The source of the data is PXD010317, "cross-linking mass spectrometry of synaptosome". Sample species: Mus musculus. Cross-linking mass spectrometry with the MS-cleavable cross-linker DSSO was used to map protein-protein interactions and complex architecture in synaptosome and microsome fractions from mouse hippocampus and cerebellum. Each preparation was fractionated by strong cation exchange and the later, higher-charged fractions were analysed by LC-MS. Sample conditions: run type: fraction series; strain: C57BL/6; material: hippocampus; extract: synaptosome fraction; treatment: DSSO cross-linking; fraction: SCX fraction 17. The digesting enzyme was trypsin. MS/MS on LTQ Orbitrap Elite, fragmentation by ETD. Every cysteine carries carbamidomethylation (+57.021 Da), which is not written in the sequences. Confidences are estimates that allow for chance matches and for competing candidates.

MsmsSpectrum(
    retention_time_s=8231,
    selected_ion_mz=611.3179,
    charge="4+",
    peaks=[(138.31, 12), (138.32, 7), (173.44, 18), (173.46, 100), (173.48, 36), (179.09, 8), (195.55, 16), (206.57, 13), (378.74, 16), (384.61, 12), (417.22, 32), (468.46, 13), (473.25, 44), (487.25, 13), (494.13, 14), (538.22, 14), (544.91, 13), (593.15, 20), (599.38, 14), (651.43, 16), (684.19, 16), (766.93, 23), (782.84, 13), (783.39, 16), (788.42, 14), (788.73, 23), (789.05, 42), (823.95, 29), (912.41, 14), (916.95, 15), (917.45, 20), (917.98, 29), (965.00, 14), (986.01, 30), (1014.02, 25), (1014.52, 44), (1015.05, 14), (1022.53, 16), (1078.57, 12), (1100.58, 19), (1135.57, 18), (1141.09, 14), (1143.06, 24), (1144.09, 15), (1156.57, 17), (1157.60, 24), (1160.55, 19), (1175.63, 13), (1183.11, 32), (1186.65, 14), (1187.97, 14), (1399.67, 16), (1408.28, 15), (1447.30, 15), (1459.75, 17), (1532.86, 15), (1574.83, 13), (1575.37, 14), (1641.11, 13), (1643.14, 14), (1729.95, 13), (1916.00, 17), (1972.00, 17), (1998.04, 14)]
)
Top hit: AAAWGGHEDIVLNLLQHGAEVNK (confidence 60%)
Matched peaks:
473.25: z4
823.95: z15^2+
1014.02: z19^2+
417.22: c4
986.01: c19^2+
1014.52: z19^2+ isotope